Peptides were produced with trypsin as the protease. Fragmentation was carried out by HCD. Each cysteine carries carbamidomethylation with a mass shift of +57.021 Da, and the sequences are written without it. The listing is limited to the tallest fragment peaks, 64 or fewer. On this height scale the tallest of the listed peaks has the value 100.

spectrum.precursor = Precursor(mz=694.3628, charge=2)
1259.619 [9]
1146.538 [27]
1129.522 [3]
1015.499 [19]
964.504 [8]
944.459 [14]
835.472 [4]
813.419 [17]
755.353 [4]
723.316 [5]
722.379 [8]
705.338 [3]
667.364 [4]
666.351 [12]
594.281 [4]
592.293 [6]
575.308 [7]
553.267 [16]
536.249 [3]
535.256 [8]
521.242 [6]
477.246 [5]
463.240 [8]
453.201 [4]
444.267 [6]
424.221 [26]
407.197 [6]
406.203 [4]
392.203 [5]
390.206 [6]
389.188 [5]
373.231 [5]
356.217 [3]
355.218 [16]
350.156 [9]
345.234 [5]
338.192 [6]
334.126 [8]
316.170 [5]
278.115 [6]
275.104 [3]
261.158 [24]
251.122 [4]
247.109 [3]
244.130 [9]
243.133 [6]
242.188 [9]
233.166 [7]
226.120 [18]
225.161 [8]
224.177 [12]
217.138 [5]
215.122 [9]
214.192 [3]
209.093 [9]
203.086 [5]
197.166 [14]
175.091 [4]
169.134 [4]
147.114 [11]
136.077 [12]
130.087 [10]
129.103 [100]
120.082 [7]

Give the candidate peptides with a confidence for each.
KLMAMFLEYNK
Probability correct: 99%

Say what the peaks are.
imm(F) (120.082), y1-H2O (129.103), y1-NH3 (130.087), imm(Y) (136.077), y1 (147.114), int MA-CO (175.091), int MA (203.086), a2 (214.192), b2-H2O (224.177), b2-NH3 (225.161), b2 (242.188), y2-NH3 (244.130), y2 (261.158), int YN (278.115), int LMA (316.170), int MAM (334.126), a3 (345.234), int AMF (350.156), b3-H2O (355.218), b3 (373.231), int FLE (390.206), int MFL (392.203), int LEY (406.203), y3-NH3 (407.197), y3 (424.221), b4 (444.267), int AMFL (463.240), int MFLE (521.242), y4-H2O (535.256), y4 (553.267), b5 (575.308), y5 (666.351), b6 (722.379), y6 (813.419), y7 (944.459), b8 (964.504), y8 (1015.499), y9-NH3 (1129.522), y9 (1146.538), y10 (1259.619)

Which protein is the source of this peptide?
ER degradation-enhancing alpha-mannosidase-like protein 2 (EDEM2, Q9BV94), residues 275 to 285.

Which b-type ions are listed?
b2, b3, b4, b5, b6 and b8.